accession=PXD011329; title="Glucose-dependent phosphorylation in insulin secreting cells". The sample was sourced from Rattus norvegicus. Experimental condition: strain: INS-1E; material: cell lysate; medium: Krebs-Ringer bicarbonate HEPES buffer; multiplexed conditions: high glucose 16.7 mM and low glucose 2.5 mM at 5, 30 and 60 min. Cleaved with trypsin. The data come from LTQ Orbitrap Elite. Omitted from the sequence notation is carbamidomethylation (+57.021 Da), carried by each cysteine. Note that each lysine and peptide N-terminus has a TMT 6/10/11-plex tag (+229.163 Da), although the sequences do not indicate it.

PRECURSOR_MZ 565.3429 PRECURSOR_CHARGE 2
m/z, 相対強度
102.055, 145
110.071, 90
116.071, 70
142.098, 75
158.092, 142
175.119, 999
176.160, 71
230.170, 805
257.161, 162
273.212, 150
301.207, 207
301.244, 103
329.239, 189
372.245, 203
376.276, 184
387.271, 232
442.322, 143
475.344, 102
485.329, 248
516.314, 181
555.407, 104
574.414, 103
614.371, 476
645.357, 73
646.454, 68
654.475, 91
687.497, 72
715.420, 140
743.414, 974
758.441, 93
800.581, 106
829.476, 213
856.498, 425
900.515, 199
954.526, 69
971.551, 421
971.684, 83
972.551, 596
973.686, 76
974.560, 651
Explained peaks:
175.119  y1 +R
387.271  y3 +LV
516.314  y4 +E
645.357  y5 +E
758.441  y6 +L
829.476  y7 +A
301.207  b1 +A
372.245  b2 +A
485.329  b3 +L
614.371  b4 +E
743.414  b5 +E
856.498  b6 +L
158.092  y1-NH3
257.161  y2-NH3
273.212  a1
715.420  a5
102.055  imm E
230.170  whole tag
Candidate: AALEELVR - high
PTMs: only the fixed ones | Monoisotopic mass: 1128.6706 Da | Bond coverage: 7 of 7 | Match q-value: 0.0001 | Source protein: Histidine--tRNA ligase, cytoplasmic (Hars1, Q4QQV4) | Observed mass: 1128.671 Da